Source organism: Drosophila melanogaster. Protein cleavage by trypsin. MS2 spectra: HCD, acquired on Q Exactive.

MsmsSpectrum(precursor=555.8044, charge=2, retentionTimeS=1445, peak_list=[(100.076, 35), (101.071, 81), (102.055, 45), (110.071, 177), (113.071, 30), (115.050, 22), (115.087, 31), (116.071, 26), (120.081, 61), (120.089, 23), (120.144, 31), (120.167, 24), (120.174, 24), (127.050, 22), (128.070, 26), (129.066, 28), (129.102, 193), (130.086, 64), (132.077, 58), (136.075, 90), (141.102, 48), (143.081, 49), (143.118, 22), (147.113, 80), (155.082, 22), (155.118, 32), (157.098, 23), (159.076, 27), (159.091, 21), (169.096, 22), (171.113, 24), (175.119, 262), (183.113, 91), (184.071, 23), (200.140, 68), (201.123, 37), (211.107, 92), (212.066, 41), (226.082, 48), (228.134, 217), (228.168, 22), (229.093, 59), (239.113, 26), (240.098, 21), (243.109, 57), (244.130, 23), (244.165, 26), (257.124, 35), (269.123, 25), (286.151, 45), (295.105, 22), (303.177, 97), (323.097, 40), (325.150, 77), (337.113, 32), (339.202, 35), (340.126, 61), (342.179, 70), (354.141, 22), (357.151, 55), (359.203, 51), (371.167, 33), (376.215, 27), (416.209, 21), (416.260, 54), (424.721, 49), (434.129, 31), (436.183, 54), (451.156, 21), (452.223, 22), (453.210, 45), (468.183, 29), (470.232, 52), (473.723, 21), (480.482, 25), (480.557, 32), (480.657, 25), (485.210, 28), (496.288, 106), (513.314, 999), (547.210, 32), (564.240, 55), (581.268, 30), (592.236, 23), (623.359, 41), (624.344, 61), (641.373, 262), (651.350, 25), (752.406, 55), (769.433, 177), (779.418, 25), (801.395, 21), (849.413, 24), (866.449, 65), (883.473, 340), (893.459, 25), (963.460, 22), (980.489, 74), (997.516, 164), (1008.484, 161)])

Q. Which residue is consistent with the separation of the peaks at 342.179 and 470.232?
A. The observed gap, 128.053, agrees with the residue mass of glutamine (Q), 128.059.

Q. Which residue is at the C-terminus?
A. Arginine, R.

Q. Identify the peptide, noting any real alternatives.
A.
#1 INNQQPLQR [99%]

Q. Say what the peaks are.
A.
y1: 175.12
y2: 303.18
y3: 416.26
y4: 513.31
y5: 641.37
y6: 769.43
y7: 883.47
y8: 997.52
b2: 228.13
b3: 342.18
b4: 470.23
y2-NH3: 286.15
y4-NH3: 496.29
y5-NH3: 624.34
y6-NH3: 752.41
y7-NH3: 866.45
y8-NH3: 980.49
b2-NH3: 211.11
b3-NH3: 325.15
b4-H2O: 452.22
b4-NH3: 453.21
b5-NH3: 581.27
a2: 200.14
internal NN: 229.09
internal NQ: 243.11
internal QQ: 257.12
internal QPL: 339.20
internal NNQ: 357.15
internal NQQ: 371.17
internal NNQQ: 485.21
imm(Q): 101.07

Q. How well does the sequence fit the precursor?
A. Calc. m/z 555.8044, error +0.1 ppm.